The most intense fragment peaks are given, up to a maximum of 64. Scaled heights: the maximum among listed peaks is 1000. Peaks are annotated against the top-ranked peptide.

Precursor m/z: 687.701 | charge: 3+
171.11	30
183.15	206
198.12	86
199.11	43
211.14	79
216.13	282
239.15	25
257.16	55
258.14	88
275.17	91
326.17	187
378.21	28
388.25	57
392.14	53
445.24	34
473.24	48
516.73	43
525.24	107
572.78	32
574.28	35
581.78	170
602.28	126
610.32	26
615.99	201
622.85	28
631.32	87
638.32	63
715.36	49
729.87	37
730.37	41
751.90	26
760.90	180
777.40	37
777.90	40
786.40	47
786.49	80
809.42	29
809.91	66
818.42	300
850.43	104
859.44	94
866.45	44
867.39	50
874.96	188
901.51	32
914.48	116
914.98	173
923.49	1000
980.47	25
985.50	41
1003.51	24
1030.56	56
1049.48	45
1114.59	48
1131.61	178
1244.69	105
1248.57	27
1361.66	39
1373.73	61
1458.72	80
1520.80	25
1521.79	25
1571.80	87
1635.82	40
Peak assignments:
y2	275.17
y3	388.25
y6	786.49
y7	901.51
y8	1030.56
y9	1131.61
y10	1244.69
y10^2+	622.85
y11	1373.73
y12	1520.80
y12^2+	760.90
y13	1635.82
y13^2+	818.42
y14^2+	874.96
y15^2+	923.49
y15^3+	615.99
b2	216.13
y2-H2O	257.16
y2-NH3	258.14
y9-NH3	1114.59
y12-H2O^2+	751.90
y13-H2O^2+	809.42
y13-NH3^2+	809.91
y14-NH3^2+	866.45
y15-H2O^2+	914.48
y15-NH3^2+	914.98
b2-H2O	198.12
b2-NH3	199.11
internal PL-CO	183.15
internal PL	211.14
internal PLD	326.17
internal DFE	392.14
internal PLDF	473.24
internal PLDFE	602.28
internal PLDFEI	715.36
Best match: SKPLDFEITEDRNKIQK
Match confidence: confident
Intensity explained: 74%
Backbone bonds with an ion: 12 of 16
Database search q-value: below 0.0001
Source protein: Protein BatD (Fjoh_0718, A5FM10)
Position in protein: 274-290
Precursor neutral mass: 2060.081 Da

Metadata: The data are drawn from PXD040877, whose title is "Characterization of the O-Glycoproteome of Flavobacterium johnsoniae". Derived from Flavobacterium johnsoniae UW101. Recorded for this sample: strain: UW101; extract: SDS-PAGE gel bands, trypsin digest. The proteins were cleaved with trypsin. The instrument used was Orbitrap Fusion Lumos.